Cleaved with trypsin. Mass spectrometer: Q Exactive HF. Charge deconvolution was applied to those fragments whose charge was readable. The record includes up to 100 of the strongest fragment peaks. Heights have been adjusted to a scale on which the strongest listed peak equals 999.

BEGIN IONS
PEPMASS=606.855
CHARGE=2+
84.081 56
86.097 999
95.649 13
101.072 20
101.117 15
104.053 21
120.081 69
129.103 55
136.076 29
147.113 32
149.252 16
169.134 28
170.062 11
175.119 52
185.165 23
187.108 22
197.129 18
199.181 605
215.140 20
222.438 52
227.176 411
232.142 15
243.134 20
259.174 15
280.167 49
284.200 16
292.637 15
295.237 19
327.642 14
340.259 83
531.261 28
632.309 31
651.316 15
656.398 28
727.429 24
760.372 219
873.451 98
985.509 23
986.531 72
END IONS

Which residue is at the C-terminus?
Arginine (R)

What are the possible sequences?
* ILILGATGNQGR (confidence 99%)

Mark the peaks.
86.097	L/I immonium
199.181	a2
227.176	b2
760.372	y8
873.451	y9
340.259	b3
986.531	y10
175.119	y1
632.309	y6
531.261	y5
101.072	Q immonium
232.142	y2

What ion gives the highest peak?
m/z 86.097 is L/I immonium: the immonium ion of leucine or isoleucine.